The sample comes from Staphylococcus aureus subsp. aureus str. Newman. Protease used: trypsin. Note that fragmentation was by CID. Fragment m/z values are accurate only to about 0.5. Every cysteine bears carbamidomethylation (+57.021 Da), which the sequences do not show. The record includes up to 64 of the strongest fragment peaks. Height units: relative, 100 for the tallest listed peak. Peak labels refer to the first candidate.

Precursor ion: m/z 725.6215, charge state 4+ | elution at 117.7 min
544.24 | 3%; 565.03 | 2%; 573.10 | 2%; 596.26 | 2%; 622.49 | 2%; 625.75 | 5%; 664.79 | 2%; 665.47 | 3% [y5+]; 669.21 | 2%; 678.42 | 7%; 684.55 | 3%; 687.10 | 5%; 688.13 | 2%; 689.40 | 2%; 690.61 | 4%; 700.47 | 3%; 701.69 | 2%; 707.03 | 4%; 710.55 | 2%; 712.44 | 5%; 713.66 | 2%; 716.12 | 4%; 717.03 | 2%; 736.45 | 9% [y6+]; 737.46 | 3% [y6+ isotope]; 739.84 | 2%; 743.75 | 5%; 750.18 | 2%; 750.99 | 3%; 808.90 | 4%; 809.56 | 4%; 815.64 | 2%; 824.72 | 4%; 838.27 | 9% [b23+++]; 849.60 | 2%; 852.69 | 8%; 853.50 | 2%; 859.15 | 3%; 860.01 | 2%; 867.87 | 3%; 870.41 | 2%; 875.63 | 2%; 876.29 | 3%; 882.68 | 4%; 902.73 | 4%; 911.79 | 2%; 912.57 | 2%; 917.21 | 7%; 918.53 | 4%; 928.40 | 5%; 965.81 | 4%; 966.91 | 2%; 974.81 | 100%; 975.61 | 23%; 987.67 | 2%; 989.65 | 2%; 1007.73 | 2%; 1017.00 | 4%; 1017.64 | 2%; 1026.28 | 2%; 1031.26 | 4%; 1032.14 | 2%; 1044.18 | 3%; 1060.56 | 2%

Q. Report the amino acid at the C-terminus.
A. That is lysine (K).

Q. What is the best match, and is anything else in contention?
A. HVLVIFPHPDDETFSSAGTLANYIQK
Reliability: secure, 99%
Alternatives: none close

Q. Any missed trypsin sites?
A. It has none.